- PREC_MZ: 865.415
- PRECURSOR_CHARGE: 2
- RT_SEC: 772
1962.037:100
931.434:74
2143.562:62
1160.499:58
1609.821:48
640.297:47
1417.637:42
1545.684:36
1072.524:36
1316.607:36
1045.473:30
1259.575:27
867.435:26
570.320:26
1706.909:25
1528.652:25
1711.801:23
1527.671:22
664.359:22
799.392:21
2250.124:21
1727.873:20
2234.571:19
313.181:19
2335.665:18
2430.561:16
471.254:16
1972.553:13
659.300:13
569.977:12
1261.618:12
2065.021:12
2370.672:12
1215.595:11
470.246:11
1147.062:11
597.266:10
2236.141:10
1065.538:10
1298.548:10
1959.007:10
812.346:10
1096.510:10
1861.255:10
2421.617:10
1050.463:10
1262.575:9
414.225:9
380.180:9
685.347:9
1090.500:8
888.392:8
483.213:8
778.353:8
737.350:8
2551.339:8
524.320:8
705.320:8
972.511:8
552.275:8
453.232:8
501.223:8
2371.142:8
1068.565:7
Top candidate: AIQTGVDNPGHPYIM[+15.9949]T
ID confidence: very high, 98%
Mods: oxidation on M15 | Molecular formula: C75H116N20O25S | Explained intensity: 44% | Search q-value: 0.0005 | Protein: Creatine kinase B-type (Ckb, Q04447) | Position in protein: 56-71 | Order not shown by the fragments: A1-I2, P9-H11, P12-Y13, I14-T16
Interpreted peaks:
931.434,y8
1160.499,y10
640.297,y5
1417.637,y13
1545.684,y14
1072.524,b11-H2O
1316.607,y12
1045.473,y9
1259.575,y11
867.435,y8-CH4SO
570.320,b6
1528.652,y14-NH3
1527.671,y14-H2O
799.392,b8
313.181,b3
471.254,b5
380.180,y3
685.347,b7

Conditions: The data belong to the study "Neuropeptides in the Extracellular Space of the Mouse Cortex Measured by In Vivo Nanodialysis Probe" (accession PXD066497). The sample analysed here came from Mus musculus. Peptides analyzed as is, no protease digest. Tandem mass spectra were obtained on timsTOF Pro.